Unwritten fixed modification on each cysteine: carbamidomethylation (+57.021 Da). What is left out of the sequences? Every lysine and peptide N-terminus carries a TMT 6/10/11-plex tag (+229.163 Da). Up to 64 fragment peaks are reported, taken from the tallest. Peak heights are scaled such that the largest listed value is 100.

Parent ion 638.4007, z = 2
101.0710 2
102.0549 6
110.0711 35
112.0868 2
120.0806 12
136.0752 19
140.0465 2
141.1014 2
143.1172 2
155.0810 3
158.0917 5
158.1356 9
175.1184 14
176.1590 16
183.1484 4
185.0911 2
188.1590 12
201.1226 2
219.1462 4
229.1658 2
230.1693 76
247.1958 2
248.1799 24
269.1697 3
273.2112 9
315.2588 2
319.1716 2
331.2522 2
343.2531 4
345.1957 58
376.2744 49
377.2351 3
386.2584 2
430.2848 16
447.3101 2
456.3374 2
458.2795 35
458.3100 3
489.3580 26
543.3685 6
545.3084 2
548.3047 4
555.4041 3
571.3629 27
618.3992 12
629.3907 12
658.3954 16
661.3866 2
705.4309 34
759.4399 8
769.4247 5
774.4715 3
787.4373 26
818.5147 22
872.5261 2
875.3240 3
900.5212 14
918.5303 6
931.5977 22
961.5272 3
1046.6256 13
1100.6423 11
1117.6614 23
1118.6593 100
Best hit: DLLSELK
Assignment confidence: good, 90%
Not ruled out: DLISELK (speculative, 10%)
Mods: only the fixed ones; Chemical formula: C52[13C]8H104N10[15N]2O17; Precursor error: +1.3 ppm; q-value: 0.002
Matched peaks for the first candidate: [(102.0549, "imm E"), (201.1226, "int(LS)"), (230.1693, "tag ion"), (345.1957, "b1"), (376.2744, "y1"), (430.2848, "a2"), (458.2795, "b2"), (489.3580, "y2"), (543.3685, "a3"), (571.3629, "b3"), (618.3992, "y3"), (629.3907, "precursor-H2O^2"), (658.3954, "b4"), (705.4309, "y4"), (759.4399, "a5"), (769.4247, "b5-H2O"), (787.4373, "b5"), (818.5147, "y5"), (872.5261, "a6"), (900.5212, "b6"), (931.5977, "y6")]

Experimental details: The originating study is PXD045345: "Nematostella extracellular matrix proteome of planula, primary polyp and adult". Origin (species): Nematostella vectensis. Experimental condition: material: decellularized mesoglea (extracellular matrix). Proteins were digested with trypsin. Spectra from Q Exactive.